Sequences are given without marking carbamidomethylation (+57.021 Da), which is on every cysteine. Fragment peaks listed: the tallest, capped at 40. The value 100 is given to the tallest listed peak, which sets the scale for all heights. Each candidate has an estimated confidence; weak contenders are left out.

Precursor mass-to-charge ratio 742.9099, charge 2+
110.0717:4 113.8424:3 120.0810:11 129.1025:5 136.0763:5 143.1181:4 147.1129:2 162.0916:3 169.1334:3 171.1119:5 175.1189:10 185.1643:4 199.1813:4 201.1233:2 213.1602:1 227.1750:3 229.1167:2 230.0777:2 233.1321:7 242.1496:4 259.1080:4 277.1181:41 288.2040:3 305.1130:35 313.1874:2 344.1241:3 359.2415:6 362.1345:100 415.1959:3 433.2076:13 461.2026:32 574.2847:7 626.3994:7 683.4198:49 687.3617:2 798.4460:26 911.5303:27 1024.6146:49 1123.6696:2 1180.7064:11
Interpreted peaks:
175.1189 y1 +R
288.2040 y2 +L
359.2415 y3 +A
626.3994 y6 +PGI
683.4198 y7 +G
798.4460 y8 +D
911.5303 y9 +L
1024.6146 y10 +L
1180.7064 y12 +GV
305.1130 b2 +[+26.0157]-DY
362.1345 b3 +G
461.2026 b4 +V
574.2847 b5 +L
344.1241 b3-18
277.1181 a2
433.2076 a4
143.1181 int(GI-28)
171.1119 int(GI)
185.1643 int(VL-28)
199.1813 int(LL-28)
201.1233 int(LD-28)
213.1602 int(VL)
227.1750 int(LL)
229.1167 int(LD)
242.1496 int(GIA)
136.0763 immonium Y
Putative peptide: [+26.0157]-DYGVLLDGPGIALR, probability 0.85 or anything else, probability 0.15
Matched intensity: 89%
Protein match: Sideroflexin 4 (SFXN4, A0A674HAC5)
Taxon: Taeniopygia guttata

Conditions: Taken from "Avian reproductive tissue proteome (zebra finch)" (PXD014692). Source organism: Taeniopygia guttata. Recorded for this sample: run type: fraction series; extract: RIPA buffer protein extract, SDS-PAGE in-gel tryptic digest. Peptides were produced with trypsin as the protease. Fragmentation was carried out by HCD, with Q Exactive as the instrument.